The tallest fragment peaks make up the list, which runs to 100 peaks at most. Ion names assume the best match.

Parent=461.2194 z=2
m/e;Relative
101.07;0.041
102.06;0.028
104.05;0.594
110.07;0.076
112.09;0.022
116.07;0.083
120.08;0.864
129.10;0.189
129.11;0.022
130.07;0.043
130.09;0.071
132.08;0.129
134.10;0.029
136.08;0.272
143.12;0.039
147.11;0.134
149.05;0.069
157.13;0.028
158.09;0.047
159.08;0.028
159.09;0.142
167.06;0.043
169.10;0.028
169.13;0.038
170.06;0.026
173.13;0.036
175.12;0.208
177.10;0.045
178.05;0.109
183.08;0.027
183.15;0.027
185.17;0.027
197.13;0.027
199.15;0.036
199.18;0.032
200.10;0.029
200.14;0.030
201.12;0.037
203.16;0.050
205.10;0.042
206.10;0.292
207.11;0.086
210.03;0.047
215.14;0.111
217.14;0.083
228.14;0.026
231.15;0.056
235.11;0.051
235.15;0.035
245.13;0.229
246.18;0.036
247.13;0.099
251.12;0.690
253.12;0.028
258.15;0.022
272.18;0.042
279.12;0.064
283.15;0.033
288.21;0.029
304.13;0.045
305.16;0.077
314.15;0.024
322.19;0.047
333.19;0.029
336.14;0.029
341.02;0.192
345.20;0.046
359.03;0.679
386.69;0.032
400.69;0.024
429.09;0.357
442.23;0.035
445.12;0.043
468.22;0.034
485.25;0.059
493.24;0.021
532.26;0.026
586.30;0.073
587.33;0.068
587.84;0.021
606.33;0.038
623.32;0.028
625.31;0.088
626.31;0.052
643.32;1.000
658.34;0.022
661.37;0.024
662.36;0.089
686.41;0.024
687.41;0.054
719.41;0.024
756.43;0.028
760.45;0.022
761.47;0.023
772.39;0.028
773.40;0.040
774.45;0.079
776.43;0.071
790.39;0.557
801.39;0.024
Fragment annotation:
mz,ion
175.12,y1
322.19,y2
485.25,y3
586.30,y4
643.32,y5
790.39,y6
279.12,b2
336.14,b3
158.09,y1-17
305.16,y2-17
468.22,y3-17
625.31,y5-18
626.31,y5-17
386.69,y6-18^2
251.12,a2
159.08,GT internal
177.10,FG-28 internal
205.10,FG internal
104.05,immonium M
112.09,immonium R-17
120.08,immonium F
129.11,immonium R
136.08,immonium Y
First choice: MFGTYFR
Est. probability: 99%
Mods: none
Molecular formula: C44H60N10O10S
Share of listed intensity explained: 49%
Bonds covered: 6 of 6
Precursor neutral mass: 920.424 Da

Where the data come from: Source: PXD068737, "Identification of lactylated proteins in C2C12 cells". Taxon: Mus musculus. Proteolytic enzyme: trypsin. Mass spectrometer: Orbitrap Exploris 480. Fragmentation method: HCD.